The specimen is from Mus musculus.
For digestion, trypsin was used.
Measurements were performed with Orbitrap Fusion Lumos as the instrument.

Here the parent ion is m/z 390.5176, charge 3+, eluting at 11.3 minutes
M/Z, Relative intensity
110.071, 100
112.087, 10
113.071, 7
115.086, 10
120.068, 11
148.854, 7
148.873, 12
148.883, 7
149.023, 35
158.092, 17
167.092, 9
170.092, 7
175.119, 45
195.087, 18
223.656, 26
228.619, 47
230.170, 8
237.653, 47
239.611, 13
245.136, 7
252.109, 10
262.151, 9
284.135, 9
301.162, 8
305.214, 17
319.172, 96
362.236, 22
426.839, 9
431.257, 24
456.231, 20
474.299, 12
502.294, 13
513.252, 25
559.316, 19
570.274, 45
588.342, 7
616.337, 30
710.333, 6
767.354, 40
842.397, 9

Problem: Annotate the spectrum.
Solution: 175.119 [y1], 262.151 [y2], 319.172 [y3], 456.231 [y4], 228.619 [y4(2+)], 513.252 [y5], 570.274 [y6], 362.236 [b1], 158.092 [y1-17], 301.162 [y3-18], 710.333 [y8-98], 431.257 [b2-98], 502.294 [b3-98], 559.316 [b4-98], 616.337 [b5-98], 167.092 [int(GH-28)], 195.087 [int(GH)], 252.109 [int(GGH)], 110.071 [imm. H], 112.087 [imm. R-17], 305.214 [intact tag]

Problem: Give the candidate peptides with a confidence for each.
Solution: (+304.21)-GS(+79.97)AGGHGSR
Reliability: 99%